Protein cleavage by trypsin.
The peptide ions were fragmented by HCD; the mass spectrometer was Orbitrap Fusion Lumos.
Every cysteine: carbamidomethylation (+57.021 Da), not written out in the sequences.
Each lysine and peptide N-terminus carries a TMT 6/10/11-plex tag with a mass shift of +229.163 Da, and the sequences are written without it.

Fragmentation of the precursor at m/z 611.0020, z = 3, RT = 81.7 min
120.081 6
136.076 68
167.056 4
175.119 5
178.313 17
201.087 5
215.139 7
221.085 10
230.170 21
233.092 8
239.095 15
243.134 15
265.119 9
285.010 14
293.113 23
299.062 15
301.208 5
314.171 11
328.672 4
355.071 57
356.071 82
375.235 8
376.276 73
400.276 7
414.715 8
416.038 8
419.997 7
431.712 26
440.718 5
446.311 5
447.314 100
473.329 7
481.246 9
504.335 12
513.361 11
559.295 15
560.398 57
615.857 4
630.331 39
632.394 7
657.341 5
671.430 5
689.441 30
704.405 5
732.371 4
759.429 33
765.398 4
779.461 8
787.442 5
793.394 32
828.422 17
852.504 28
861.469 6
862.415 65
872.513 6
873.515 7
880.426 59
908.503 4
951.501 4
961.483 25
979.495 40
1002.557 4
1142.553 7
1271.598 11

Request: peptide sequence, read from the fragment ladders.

Charge 3+ and m/z 611.0020 put the neutral mass of the precursor at 1829.984 Da.

Stepping through the y ions from the C-terminus, beginning from water plus a proton (19.018):
y1 376.276: +357.258 = K(+229.16)
y2 447.314: +71.038 = A
y3 560.398: +113.084 = L/I
y4 689.441: +129.043 = E
y5 852.504: +163.063 = Y
What remains between the final y ion and the whole peptide (MH+)? 978.49 = an unassigned stretch

b ions: N-terminus first, starting mass one proton (1.007):
b1 301.208: +300.201 = A with the terminal +229.16
b3 559.295: +258.087 = a gap consistent with E + E
b4 630.331: +71.036 = A
b5 793.394: +163.063 = Y
b6 880.426: +87.032 = S
b7 979.495: +99.069 = V
b8 1142.553: +163.058 = Y
b9 1271.598: +129.045 = E
Step from the final b ion to the whole peptide (MH+ - H2O): 541.38 = an unassigned stretch

Reading, N- to C-terminus: A[gap 258.087]AYSVYELAK (unresolved stretches are given as masses). Read L as L or I.

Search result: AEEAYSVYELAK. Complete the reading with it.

EE weighs 258.085, for the gap of 258.087.
Its calculated mass is 1829.982 Da, and the precursor gives 1829.984.

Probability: 0.99
Peak identities:
  376.276 y1
  447.314 y2
  560.398 y3
  689.441 y4
  852.504 y5
  301.208 b1
  559.295 b3
  630.331 b4
  793.394 b5
  880.426 b6
  979.495 b7
  1142.553 b8
  1271.598 b9
  671.430 y4-H2O
  862.415 b6-H2O
  961.483 b7-H2O
  765.398 a5
  951.501 a7
  201.087 internal-EA
  215.139 internal-EL-CO
  243.134 internal-EL
  265.119 internal-YE-CO
  293.113 internal-YE
  314.171 internal-ELA
  136.076 immonium Y
  230.170 intact tag